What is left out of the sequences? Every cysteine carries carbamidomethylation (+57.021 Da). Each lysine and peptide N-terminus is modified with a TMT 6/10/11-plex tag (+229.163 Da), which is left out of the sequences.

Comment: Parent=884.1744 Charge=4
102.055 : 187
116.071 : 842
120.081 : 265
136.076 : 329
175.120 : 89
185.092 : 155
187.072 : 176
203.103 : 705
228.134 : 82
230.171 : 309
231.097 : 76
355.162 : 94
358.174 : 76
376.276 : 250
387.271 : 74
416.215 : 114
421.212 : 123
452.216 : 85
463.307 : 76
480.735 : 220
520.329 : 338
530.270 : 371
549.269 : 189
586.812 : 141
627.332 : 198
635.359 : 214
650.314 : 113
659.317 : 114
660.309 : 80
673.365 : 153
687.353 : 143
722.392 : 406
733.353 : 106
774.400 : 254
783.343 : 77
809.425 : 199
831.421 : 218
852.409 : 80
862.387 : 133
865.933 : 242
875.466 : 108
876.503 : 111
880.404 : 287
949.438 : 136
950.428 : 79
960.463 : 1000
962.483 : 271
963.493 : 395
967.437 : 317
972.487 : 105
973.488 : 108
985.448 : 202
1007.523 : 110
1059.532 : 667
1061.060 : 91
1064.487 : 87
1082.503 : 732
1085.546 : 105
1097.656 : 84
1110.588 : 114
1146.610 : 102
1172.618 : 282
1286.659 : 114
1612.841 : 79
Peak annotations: 960.463 b8+, 116.071 y1+, 1082.503 y10+, 203.103 y2+, 1059.532 b9+, 967.437 y9-H2O+, 230.171 cleaved tag, 1172.618 b10+, 120.081 imm. F, 774.400 b6+, 831.421 b7+, 985.448 y9+, 627.332 b5+, 549.269 PPPEQ internal, 102.055 imm. E, 187.072 GE internal, 185.092 y2-H2O+, 421.212 EPPP internal, 1286.659 b11+, 416.215 LNST internal, 650.314 PPPEQT internal, 355.162 PEQ internal, 1064.487 y10-H2O+, 452.216 PPEQ internal, 228.134 LN internal, 231.097 TE internal, 358.174 TANA internal
Match: PAGGDFGEVLNSTANATSTTTTEPPPEQTTESP
Estimated confidence: very likely
PTMs: only the fixed ones
Precursor error: +4.3 ppm
Backbone bonds with an ion: 11 of 32
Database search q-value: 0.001
Source protein: Tumor protein D52 (Tpd52, A0ABK0LBP7)
Location: 314-346
Organism: Rattus norvegicus
Neutral mass: 3532.668 Da
Order not fixed by the main ion series: P1-D5, S12-E23, P25-E31

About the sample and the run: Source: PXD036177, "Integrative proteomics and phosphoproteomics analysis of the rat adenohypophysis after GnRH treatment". The sample was obtained from Rattus norvegicus. Sample conditions: material: adenohypophysis; multiplexed conditions: negative control and GnRH (gonadorelin) treated. Cleavage enzyme: trypsin. Data were collected with HCD fragmentation on Q Exactive HF.